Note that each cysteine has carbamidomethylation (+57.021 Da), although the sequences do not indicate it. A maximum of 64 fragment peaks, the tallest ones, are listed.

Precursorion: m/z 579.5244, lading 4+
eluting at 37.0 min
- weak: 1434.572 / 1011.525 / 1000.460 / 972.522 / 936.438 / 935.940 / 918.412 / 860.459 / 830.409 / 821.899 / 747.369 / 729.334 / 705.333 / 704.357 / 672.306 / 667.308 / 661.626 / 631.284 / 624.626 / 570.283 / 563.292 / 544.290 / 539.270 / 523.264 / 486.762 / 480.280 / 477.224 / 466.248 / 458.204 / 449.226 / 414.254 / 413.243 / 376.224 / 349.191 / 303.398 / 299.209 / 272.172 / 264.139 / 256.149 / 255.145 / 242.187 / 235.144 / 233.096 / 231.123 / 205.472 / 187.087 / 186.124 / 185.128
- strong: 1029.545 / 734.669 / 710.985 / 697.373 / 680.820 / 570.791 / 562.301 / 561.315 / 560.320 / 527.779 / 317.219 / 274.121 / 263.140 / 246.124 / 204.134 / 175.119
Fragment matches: 175.119 (y1); 560.320 (y5); 697.373 (y6); 349.191 (y6(2+)); 413.243 (y7(2+)); 935.940 (y16(2+)); 1000.460 (y17(2+)); 667.308 (y17(3+)); 710.985 (y18(3+)); 734.669 (y19(3+)); 185.128 (b2); 936.438 (y16(2+) isotope)
Top hit: IAMENDDGRTEEEKHSAVQR
P(correct): 90%
Also possible: none in contention
Modified residues: none
Elemental formula: C92H151N31O37S
Precursor error: +3.3 ppm
Explained intensity: 23%
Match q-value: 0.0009
Measured neutral mass: 2314.068 Da

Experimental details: The sample was prepared from Homo sapiens. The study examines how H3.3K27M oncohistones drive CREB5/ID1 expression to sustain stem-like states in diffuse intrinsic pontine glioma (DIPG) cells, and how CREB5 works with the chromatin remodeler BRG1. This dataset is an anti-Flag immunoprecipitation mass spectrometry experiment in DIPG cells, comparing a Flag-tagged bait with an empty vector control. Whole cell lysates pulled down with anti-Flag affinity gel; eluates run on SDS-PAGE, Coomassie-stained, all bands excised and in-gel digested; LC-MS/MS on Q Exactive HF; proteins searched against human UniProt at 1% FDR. Conditions of this sample: material: cells; extract: anti-Flag immunoprecipitation. enzyme=trypsin. Fragment spectra were generated by HCD and measured on Q Exactive HF.